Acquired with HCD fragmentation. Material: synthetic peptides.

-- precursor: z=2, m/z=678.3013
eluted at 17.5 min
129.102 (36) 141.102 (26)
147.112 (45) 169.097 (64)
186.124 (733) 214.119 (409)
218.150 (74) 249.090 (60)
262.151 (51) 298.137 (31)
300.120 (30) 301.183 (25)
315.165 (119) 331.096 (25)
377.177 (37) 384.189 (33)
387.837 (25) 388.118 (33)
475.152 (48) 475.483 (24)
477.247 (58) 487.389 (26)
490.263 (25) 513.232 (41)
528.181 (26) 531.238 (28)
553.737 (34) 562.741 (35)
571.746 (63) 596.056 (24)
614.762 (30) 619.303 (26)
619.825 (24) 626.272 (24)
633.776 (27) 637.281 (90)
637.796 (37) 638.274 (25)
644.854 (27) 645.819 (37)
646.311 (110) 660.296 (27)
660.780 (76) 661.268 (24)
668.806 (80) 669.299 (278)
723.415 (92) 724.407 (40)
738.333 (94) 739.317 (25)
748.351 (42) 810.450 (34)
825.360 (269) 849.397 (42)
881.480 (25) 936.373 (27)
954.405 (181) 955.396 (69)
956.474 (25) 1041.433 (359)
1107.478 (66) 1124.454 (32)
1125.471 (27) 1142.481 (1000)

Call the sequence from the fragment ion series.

The precursor has m/z 678.3013 and charge 2+, which gives a neutral mass of 1354.588 Da.

y ladder as read from the C-terminus, with water plus a proton (19.018) as the base:
y1 147.112: +128.094 = K
y2 218.150: +71.038 = A
y4 477.247: +259.097 = a gap, perhaps C(+57.02) + V, or M + Q
y5 637.281: +160.034 = C(+57.02)
y6 738.333: +101.052 = T
y7 825.360: +87.027 = S
y8 954.405: +129.045 = E
y9 1041.433: +87.028 = S
y10 1142.481: +101.048 = T
Beyond the last y ion, up to the whole peptide (MH+): 213.11 = a gap, perhaps G + R, or N + V

With a proton (1.007) as the starting point, the b ladder from the N-terminus reads:
b2 214.119: +213.112 = a gap, perhaps G + R, or N + V
b3 315.165: +101.046 = T
b5 531.238: +216.073 = a gap, perhaps D + T, or E + S

From these steps alone: [213.112]TSESTC(+57.02)[259.097]AK.

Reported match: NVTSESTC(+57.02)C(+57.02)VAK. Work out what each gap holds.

213.112 Da is NV, whose residues add up to 213.111.
259.097 Da is C(+57.02)V, whose residues add up to 259.099.
Peptide mass: 1354.586 Da (calculated).

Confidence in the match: very strong
Annotated peaks:
| m/z | ion |
|---|---|
| 129.102 | y1-H2O |
| 147.112 | y1 |
| 186.124 | a2 |
| 214.119 | b2 |
| 218.150 | y2 |
| 298.137 | b3-NH3 |
| 315.165 | b3 |
| 384.189 | b4-H2O |
| 477.247 | y4 |
| 513.232 | b5-H2O |
| 531.238 | b5 |
| 562.741 | y10-H2O++ |
| 571.746 | y10++ |
| 637.281 | y5 |
| 669.299 | prec-H2O++ |
| 738.333 | y6 |
| 825.360 | y7 |
| 954.405 | y8 |
| 1041.433 | y9 |
| 1124.454 | y10-H2O |
| 1125.471 | y10-NH3 |
| 1142.481 | y10 |